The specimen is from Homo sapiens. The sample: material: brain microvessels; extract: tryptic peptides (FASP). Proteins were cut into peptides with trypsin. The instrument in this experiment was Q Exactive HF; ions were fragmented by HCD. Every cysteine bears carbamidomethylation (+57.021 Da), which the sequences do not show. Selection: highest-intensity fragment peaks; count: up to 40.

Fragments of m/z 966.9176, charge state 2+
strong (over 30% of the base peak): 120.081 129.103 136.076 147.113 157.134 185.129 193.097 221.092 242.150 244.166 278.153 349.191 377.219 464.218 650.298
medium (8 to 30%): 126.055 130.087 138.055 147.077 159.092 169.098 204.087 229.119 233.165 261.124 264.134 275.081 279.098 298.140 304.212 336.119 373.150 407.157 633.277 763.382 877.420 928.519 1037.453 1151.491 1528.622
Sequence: LAGYDDFNCNIWDAMK - very high
Modified residues: only the fixed ones; Mass error: +1.3 ppm; Explained intensity: 81%; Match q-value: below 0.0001; Protein match: Guanine nucleotide-binding protein G(I)/G(S)/G(T) subunit beta-2 (GNB2, P62879); Organism: Homo sapiens; Neutral mass: 1931.821 Da; Specificity: one end was not made by the enzyme
Fragment matches:
136.076: Imm-Y
185.129: b_2
193.097: internal GY-CO
157.134: a_2
242.150: b_3
650.298: y_5
120.081: Imm-F
147.113: y_1
464.218: y_4
349.191: y_3
278.153: y_2
129.103: y_1-H2O
221.092: internal GY
1151.491: y_9
130.087: y_1-NH3
275.081: internal NC
1037.453: y_8
877.420: y_7
336.119: internal GYD
407.157: internal AGYD
373.150: internal WDA
279.098: internal YD
159.092: Imm-W
633.277: y_5-NH3
261.124: y_2-NH3
763.382: y_6
1528.622: y_12